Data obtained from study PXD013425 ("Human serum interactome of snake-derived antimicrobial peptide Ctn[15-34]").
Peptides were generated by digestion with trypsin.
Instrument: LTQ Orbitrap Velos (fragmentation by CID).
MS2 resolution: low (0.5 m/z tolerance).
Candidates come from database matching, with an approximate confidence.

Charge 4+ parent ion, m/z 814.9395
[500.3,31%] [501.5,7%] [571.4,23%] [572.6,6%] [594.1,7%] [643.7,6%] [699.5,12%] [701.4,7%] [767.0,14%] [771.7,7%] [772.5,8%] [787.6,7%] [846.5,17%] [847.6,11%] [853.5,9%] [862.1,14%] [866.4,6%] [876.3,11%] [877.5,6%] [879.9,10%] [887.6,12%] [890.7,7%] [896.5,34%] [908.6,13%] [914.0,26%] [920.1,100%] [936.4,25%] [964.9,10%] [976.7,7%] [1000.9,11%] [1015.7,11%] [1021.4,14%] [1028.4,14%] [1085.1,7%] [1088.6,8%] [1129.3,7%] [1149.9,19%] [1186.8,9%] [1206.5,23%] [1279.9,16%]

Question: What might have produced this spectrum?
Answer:
1) LYLKHQM(ox)DLVATLSQLGLQELFQAPDLR | 98%

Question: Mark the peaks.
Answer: 500.3 y4 | 501.5 y4 iso1 | 571.4 y5 | 699.5 y6 | 767.0 b20³⁺ | 846.5 y7 | 847.6 y7 iso1 | 879.9 b15²⁺ | 896.5 b23³⁺ | 920.1 b24³⁺ | 936.4 b16²⁺ | 964.9 b17²⁺ | 1000.9 y18²⁺ | 1021.4 b18²⁺ | 1028.4 b27³⁺ or b8-NH3 | 1085.1 b19²⁺ | 1088.6 y9 | 1149.9 b20²⁺ | 1206.5 b21²⁺ | 1279.9 b22²⁺

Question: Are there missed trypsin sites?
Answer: Missed cleavages: 1; C-terminal to K4.

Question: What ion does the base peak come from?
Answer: m/z 920.1, ion b24³⁺, the first 24 residues (LYLKHQMDLVATLSQLGLQELFQA), charge 3+.

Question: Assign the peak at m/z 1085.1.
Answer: Peak at m/z 1085.1, assigned b19²⁺: the first 19 residues (LYLKHQMDLVATLSQLGLQ), charge 2+.

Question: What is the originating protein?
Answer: Alpha-2-antiplasmin (SERPINF2, P08697), residues 339 to 366.